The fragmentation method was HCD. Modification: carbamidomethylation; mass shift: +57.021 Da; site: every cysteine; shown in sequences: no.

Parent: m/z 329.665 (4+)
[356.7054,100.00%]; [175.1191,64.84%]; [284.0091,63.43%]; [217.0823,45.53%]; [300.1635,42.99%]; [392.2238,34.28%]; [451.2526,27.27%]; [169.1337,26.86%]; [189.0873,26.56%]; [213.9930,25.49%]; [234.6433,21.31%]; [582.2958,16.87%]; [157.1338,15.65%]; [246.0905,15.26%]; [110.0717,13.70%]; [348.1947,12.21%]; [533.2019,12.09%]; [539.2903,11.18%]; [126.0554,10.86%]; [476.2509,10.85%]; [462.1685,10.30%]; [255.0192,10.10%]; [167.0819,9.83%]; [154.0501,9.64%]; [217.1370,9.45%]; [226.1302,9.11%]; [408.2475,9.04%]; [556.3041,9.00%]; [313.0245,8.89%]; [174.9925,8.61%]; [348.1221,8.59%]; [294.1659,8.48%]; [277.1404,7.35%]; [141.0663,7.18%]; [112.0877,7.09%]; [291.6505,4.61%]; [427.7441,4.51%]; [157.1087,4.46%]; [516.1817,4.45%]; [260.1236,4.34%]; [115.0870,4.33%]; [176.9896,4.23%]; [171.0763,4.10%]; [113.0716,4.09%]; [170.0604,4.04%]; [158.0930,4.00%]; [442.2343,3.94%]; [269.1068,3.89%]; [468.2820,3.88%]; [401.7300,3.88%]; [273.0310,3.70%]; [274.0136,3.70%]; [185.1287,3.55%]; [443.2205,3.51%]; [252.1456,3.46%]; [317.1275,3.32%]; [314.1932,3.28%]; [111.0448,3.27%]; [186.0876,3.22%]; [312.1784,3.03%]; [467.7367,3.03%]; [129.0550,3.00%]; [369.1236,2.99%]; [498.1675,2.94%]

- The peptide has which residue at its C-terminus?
  R = arginine.

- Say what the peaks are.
  175.12: y1 +R | 468.28: y3 +HR | 234.64: y3++ | 300.16: y4++ +M | 356.71: y5++ +L | 392.22: y6++ +A | 427.74: y7++ +A | 217.08: b2 +SE | 348.12: b3 +M | 462.17: b4 +N | 533.20: b5 +A | 157.11: y1-H2O | 158.09: y1-NH3 | 314.19: y2-NH3 | 451.25: y3-NH3 | 226.13: y3-NH3++ | 582.30: y4-NH3 | 291.65: y4-NH3++ | 348.19: y5-NH3++ | 476.25: y8-NH3++ | 516.18: b5-NH3 | 189.09: a2 | 157.13: internal-AL-CO | 185.13: internal-AL | 186.09: internal-NA | 246.09: internal-MN | 269.11: internal-MH | 294.17: internal-HR | 317.13: internal-MNA | 110.07: immonium H | 112.09: immonium R-NH3

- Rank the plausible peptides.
  SEMNAALMHRR (secure)

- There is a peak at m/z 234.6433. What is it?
  The peak at m/z 234.6433 is the ion y3++, which here means the last 3 residues (HRR), charge 2+.

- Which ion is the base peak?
  Peak m/z 356.7054 -> y5++: the last 5 residues (LMHRR), charge 2+.

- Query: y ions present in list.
  y1, y3, y4, y5, y6 and y7.

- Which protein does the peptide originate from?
  GRB2-related adapter protein 2 (GRAP2, O75791), residues 250 to 260.